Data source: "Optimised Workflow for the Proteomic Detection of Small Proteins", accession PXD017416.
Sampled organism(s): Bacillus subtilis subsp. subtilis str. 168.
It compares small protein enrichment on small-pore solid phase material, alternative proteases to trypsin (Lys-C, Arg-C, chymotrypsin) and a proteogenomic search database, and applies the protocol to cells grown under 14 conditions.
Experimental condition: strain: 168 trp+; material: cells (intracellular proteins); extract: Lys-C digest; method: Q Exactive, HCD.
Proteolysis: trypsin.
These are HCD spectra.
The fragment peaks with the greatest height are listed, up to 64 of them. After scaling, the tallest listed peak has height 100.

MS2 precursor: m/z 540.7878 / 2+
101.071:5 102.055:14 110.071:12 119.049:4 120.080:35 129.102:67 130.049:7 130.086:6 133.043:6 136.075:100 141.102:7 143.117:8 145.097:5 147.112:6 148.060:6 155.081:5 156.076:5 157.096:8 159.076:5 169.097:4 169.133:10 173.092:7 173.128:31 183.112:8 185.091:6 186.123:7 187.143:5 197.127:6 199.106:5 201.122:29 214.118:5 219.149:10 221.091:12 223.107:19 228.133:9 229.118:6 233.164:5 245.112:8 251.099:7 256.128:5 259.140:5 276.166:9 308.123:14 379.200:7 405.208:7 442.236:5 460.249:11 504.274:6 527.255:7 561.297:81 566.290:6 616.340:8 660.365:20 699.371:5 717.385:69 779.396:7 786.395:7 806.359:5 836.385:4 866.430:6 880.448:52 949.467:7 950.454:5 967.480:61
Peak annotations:
y1-H2O: 102.055
internal GV-CO: 129.102
Imm-Y: 136.075
internal GV: 157.096
a2: 173.128
b2-H2O: 183.112
b2: 201.122
internal GVG: 214.118
internal YG: 221.091
internal VE: 229.118
y2-NH3: 259.140
y2: 276.166
internal SYG: 308.123
y3: 405.208
internal GVER: 442.236
y4: 504.274
y5: 561.297
y6: 660.365
y7-H2O: 699.371
y7: 717.385
y8: 880.448
y9-H2O: 949.467
y9-NH3: 950.454
y9: 967.480
Candidate sequences:
1. ISYGVGVERT, 0.99
Mods: none | Elemental formula: C47H77N13O16 | Monoisotopic mass: 1079.5611 Da | Intensity explained: 67% | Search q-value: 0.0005 | Protein match: Large ribosomal subunit protein bL19 (rplS, O31742) | Termini: one end was not made by the enzyme | Stretches of unproven order: R9-T10